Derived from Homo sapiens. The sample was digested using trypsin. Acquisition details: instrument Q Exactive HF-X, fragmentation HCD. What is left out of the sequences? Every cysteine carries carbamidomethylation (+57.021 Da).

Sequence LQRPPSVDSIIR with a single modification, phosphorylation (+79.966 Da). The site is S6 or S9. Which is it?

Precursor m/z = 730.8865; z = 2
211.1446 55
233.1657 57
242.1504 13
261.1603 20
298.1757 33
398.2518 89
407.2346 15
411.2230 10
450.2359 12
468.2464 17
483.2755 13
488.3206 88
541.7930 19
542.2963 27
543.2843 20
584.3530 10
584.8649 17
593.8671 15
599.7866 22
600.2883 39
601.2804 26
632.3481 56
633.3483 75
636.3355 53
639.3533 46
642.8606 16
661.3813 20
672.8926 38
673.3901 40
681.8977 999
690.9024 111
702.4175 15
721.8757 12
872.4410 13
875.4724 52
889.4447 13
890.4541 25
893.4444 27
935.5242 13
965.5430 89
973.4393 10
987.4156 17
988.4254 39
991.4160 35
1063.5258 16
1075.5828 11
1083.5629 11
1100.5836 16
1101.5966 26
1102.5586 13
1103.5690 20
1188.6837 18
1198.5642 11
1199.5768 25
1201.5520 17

S6 carries the modification: LQRPPS(ph)VDSIIR. Evidence: y4 at 488.3206 and y6 at 702.4175. Fits S6. Does not fit S9.

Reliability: 99%
What each peak is: 242.1504 is b2; 398.2518 is b3; 483.2755 is y9-H3PO4++; 488.3206 is y4; 661.3813 is b6-H3PO4; 681.8977 is prec-H3PO4++; 702.4175 is y6; 721.8757 is prec-H2O++; 875.4724 is b8-H3PO4; 965.5430 is y9-H3PO4; 1063.5258 is y9; 1075.5828 is b10-H3PO4; 1188.6837 is b11-H3PO4